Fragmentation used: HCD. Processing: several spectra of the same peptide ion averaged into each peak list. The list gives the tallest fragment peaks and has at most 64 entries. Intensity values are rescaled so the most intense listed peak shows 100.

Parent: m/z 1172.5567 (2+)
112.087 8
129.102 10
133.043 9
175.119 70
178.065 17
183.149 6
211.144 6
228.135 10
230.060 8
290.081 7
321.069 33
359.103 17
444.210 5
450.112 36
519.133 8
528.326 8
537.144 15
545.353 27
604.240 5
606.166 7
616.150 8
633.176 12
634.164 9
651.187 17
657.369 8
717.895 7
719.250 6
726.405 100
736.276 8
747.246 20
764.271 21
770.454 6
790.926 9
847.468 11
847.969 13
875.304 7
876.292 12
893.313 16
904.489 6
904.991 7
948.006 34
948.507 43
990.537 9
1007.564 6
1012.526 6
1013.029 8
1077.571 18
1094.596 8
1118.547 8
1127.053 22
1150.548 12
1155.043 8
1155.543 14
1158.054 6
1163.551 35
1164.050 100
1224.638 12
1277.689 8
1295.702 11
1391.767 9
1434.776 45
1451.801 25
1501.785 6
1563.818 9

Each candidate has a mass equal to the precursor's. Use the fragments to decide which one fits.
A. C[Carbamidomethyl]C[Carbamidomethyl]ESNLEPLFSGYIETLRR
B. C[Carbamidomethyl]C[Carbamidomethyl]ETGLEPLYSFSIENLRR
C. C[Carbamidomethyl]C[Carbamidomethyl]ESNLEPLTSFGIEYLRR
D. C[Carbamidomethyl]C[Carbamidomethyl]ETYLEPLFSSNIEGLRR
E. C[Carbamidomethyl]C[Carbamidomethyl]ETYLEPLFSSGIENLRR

Candidate A: C[Carbamidomethyl]C[Carbamidomethyl]ESNLEPLFSGYIETLRR.

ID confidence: 99%
Peak labels: immonium R-NH3 112.087, a1 133.043, y1 175.119, internal-PL-CO 183.149, internal-PL 211.144, internal-NL 228.135, internal-C[Carbamidomethyl]E 290.081, b2 321.069, internal-ESNL 444.210, b3 450.112, b4-H2O 519.133, y4-NH3 528.326, b4 537.144, y4 545.353, b5-H2O 633.176, b5-NH3 634.164, b5 651.187, y5-NH3 657.369, y12-NH3 2+ 717.895, y12 2+ 726.405, a6 736.276, b6-NH3 747.246, b6 764.271, y6-NH3 770.454, y13 2+ 790.926, y14 2+ 847.468, y14 2+ iso1 847.969, b7-H2O 875.304, b7-NH3 876.292, b7 893.313, y15 2+ 904.489, y15 2+ iso1 904.991, y16 2+ 948.006, y16 2+ iso1 948.507, y8-NH3 990.537, y8 1007.564, y17 2+ 1012.526, y17 2+ iso1 1013.029, y9-NH3 1077.571, y9 1094.596, p-H2O 2+ 1163.551, p-NH3 2+ 1164.050, y10-NH3 1224.638, y12-NH3 1434.776, y12 1451.801, y13-NH3 1563.818